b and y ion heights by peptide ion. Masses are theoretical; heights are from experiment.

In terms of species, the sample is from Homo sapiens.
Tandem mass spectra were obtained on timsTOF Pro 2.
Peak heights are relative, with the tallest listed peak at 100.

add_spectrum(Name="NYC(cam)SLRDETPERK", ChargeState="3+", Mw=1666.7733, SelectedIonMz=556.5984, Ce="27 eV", peaks=[(278.114,66.65,"b2"),(303.214,67.38,"y2"),(529.309,47.83,"y4"),(615.826,100.00,"y10^2"),(630.357,82.62,"y5"),(695.841,28.27,"y11^2"),(909.388,36.23,"b7")])

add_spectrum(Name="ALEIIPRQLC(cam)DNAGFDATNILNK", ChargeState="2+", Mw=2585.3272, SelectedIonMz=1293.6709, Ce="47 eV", peaks=[(540.339,100.00,"b5"),(601.367,55.32,"y5"),(773.452,68.95,"y7"),(1309.693,55.32,"b11"),(1392.675,70.85,"y13"),(1423.736,44.65,"b12")])

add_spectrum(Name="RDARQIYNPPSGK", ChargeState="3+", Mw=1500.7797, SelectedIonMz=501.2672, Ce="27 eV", peaks=[(388.219,21.51,"y4"),(438.235,7.17,"y8^2"),(485.272,32.98,"y5"),(502.264,49.83,"y9^2"),(509.265,100.00,"b8^2"),(557.791,36.91,"b9^2"),(599.315,17.92,"y6"),(606.318,39.79,"b10^2"),(615.833,31.18,"y11^2"),(649.834,48.02,"b11^2"),(673.347,34.06,"y12^2"),(678.344,29.39,"b12^2"),(740.416,18.99,"b6"),(762.378,8.25,"y7")])

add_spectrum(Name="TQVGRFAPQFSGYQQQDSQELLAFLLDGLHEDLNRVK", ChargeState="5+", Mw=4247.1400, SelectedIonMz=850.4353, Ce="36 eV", peaks=[(230.114,43.82,"b2"),(329.182,14.89,"b3"),(380.709,49.78,"b7^2"),(402.282,42.55,"y3"),(493.264,43.82,"b9^2"),(566.799,100.00,"b10^2"),(590.825,29.37,"y10^2"),(629.409,44.26,"y5"),(638.825,25.54,"b12^2"),(648.339,44.26,"y11^2"),(689.373,42.14,"b6"),(704.881,48.51,"y12^2"),(720.357,60.84,"b13^2"),(760.410,43.82,"b7"),(761.423,18.73,"y13^2"),(784.386,39.99,"b14^2"),(834.957,89.36,"y14^2"),(848.416,32.35,"b15^2"),(870.476,96.19,"y15^2"),(873.479,11.07,"y7"),(912.445,37.87,"b16^2"),(927.018,68.51,"y16^2"),(969.958,38.31,"b17^2"),(983.560,57.86,"y17^2"),(985.521,46.39,"b9"),(1010.538,19.58,"y8"),(1013.474,26.39,"b18^2"),(1048.081,28.08,"y18^2"),(1077.504,51.51,"b19^2"),(1112.110,36.18,"y19^2"),(1132.590,22.97,"b10"),(1142.025,31.91,"b20^2"),(1155.626,33.62,"y20^2"),(1180.643,21.28,"y10"),(1198.567,34.89,"b21^2"),(1213.140,32.35,"y21^2"),(1219.622,17.87,"b11"),(1290.628,44.26,"b23^2"),(1341.198,44.68,"y23^2"),(1477.246,17.02,"b26^2")])

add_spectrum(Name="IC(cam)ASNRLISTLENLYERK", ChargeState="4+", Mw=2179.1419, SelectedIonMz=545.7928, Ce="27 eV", peaks=[(274.122,54.00,"b2"),(303.214,40.70,"y2"),(345.159,40.70,"b3"),(411.727,60.16,"y6^2"),(432.257,46.90,"y3"),(464.755,63.72,"b8^2"),(558.795,67.24,"b10^2"),(595.320,34.08,"y4"),(615.337,28.76,"b11^2"),(626.830,46.90,"y10^2"),(708.404,61.08,"y5"),(736.880,37.16,"b13^2"),(815.419,17.70,"b7"),(822.447,100.00,"y6"),(951.489,54.00,"y7"),(1116.583,21.68,"b10"),(1165.621,25.22,"y9")])

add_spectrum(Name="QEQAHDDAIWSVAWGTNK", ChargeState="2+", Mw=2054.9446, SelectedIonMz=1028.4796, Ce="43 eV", peaks=[(605.304,100.00,"y5"),(676.341,83.35,"y6"),(862.442,84.38,"y8"),(1008.438,55.22,"b9"),(1048.521,64.60,"y9"),(1232.642,75.00,"y11"),(1380.618,97.90,"b12")])

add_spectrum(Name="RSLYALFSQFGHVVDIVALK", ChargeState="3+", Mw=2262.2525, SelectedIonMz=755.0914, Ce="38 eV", peaks=[(244.140,21.72,"b2"),(260.197,29.42,"y2"),(331.234,34.16,"y3"),(352.708,46.14,"b6^2"),(426.242,25.56,"b7^2"),(430.302,16.75,"y4"),(469.758,22.40,"b8^2"),(497.308,39.60,"y9^2"),(520.288,4.53,"b4"),(525.819,30.32,"y10^2"),(533.788,47.29,"b9^2"),(543.386,26.93,"y5"),(591.325,27.15,"b5"),(599.353,42.31,"y11^2"),(607.322,21.95,"b10^2"),(635.833,25.34,"b11^2"),(658.413,28.52,"y6"),(663.382,11.99,"y12^2"),(704.362,47.51,"b12^2"),(704.409,73.54,"b6"),(706.898,25.12,"y13^2"),(753.896,50.93,"b13^2"),(757.482,93.90,"y7"),(780.433,20.14,"y14^2"),(803.430,39.82,"b14^2"),(836.975,6.79,"y15^2"),(851.477,51.12,"b7"),(856.550,62.45,"y8"),(860.944,100.00,"b15^2"),(917.486,64.94,"b16^2"),(938.509,41.41,"b8"),(954.025,21.72,"y17^2"),(967.020,46.61,"b17^2"),(993.609,39.60,"y9"),(1002.539,74.66,"b18^2"),(1050.631,36.89,"y10"),(1054.083,17.87,"y19^2"),(1059.081,12.89,"b19^2"),(1066.568,28.05,"b9"),(1197.699,40.50,"y11"),(1213.636,31.67,"b10"),(1270.658,27.61,"b11"),(1325.758,16.28,"y12"),(1412.790,2.49,"y13"),(1559.858,19.01,"y14")])

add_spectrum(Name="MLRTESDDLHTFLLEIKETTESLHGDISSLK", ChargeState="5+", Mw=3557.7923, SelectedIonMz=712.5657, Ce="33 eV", peaks=[(347.229,40.19,"y3"),(428.730,66.16,"y8^2"),(547.345,56.40,"y5"),(593.309,44.12,"y11^2"),(599.780,100.00,"b10^2"),(643.833,68.60,"y12^2"),(650.304,72.07,"b11^2"),(694.357,41.19,"y13^2"),(718.355,28.93,"b6"),(719.393,44.12,"y7"),(723.838,37.74,"b12^2"),(758.878,55.37,"y14^2"),(780.380,74.02,"b13^2"),(822.926,48.05,"y15^2"),(833.382,38.72,"b7"),(836.922,36.28,"b14^2"),(856.452,38.23,"y8"),(879.468,56.40,"y16^2"),(901.443,73.54,"b15^2"),(948.409,39.21,"b8"),(957.985,44.12,"b16^2"),(1056.568,14.22,"y10"),(1057.073,34.30,"y19^2"),(1061.493,30.88,"b9"),(1185.611,32.35,"y11"),(1198.552,4.41,"b10")])

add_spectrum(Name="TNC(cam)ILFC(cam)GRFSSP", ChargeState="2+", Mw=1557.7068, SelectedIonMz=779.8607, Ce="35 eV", peaks=[(203.103,44.70,"y2"),(216.098,73.54,"b2"),(290.135,32.69,"y3"),(376.129,62.99,"b3"),(489.213,37.99,"b4"),(593.304,34.13,"y5"),(602.297,32.69,"b5"),(650.326,75.98,"y6"),(749.365,83.15,"b6"),(810.356,24.52,"y7"),(909.396,37.50,"b7"),(957.425,100.00,"y8"),(1070.509,32.20,"y9"),(1122.518,17.79,"b9"),(1183.593,38.45,"y10"),(1269.587,18.75,"b10"),(1343.624,28.86,"y11"),(1356.619,4.33,"b11")])

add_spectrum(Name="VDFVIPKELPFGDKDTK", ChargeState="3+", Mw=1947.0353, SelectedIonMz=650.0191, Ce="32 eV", peaks=[(215.103,20.17,"b2"),(248.160,19.36,"y2"),(362.171,38.72,"b3"),(363.187,29.03,"y3"),(454.230,22.31,"y8^2"),(461.239,29.83,"b4"),(464.761,31.45,"b8^2"),(491.282,25.00,"y4"),(521.303,34.67,"b9^2"),(574.324,47.58,"b5"),(575.293,47.31,"y10^2"),(606.309,23.93,"y5"),(639.340,39.26,"y11^2"),(663.331,23.12,"y6"),(687.867,85.50,"y12^2"),(744.409,100.00,"y13^2"),(793.943,26.07,"y14^2"),(799.471,2.96,"b7"),(810.399,32.25,"y7"),(850.948,32.25,"b15^2"),(867.477,29.57,"y15^2"),(907.452,33.06,"y8"),(924.991,41.14,"y16^2"),(928.514,25.54,"b8"),(1020.536,12.37,"y9"),(1041.598,19.63,"b9"),(1149.579,23.93,"y10"),(1277.674,7.79,"y11"),(1374.726,11.83,"y12"),(1457.767,15.59,"b13")])

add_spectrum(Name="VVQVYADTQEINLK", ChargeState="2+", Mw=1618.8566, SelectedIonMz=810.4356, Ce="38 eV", peaks=[(327.203,82.03,"b3"),(374.240,44.95,"y3"),(426.271,60.69,"b4"),(487.324,23.03,"y4"),(589.334,39.33,"b5"),(616.366,61.82,"y5"),(660.372,100.00,"b6"),(845.473,41.02,"y7"),(876.446,19.10,"b8"),(960.500,47.19,"y8"),(1031.537,56.20,"y9"),(1194.600,36.52,"y10"),(1293.668,48.88,"y11"),(1421.727,16.30,"y12")])